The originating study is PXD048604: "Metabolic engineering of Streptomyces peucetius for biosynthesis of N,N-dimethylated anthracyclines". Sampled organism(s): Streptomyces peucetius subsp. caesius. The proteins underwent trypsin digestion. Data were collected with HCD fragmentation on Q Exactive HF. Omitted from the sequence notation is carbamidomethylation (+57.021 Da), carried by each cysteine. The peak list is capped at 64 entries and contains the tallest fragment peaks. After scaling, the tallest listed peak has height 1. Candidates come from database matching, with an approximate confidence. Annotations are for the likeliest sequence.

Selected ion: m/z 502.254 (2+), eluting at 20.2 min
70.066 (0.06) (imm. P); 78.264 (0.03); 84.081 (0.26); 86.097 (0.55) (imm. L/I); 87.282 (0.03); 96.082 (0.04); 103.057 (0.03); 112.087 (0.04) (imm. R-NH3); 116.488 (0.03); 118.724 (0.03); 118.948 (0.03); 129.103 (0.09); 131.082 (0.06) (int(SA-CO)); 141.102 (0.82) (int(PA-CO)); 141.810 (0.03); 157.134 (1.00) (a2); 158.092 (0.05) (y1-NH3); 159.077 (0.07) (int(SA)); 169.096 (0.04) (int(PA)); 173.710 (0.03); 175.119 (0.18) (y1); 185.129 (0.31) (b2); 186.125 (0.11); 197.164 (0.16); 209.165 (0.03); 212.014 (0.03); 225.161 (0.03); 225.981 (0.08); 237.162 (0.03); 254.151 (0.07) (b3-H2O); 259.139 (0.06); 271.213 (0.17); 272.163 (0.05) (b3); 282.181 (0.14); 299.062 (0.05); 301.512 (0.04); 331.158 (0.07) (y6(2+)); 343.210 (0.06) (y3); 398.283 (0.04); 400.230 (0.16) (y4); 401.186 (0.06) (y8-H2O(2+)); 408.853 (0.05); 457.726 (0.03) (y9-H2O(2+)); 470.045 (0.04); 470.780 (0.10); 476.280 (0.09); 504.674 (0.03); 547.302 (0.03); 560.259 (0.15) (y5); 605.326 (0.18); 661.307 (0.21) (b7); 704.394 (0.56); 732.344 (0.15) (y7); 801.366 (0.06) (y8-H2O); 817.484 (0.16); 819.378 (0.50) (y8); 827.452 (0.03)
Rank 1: AISATCGPAR
How sure: 99%
Mods: only the fixed ones
Calculated mass: 1002.4917 Da
Share of listed intensity explained: 62%
Bonds covered: 7 of 9
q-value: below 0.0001
Taxon: Streptomyces peucetius
Neutral mass: 1002.493 Da
Stretches of unproven order: A1-I2, P8-A9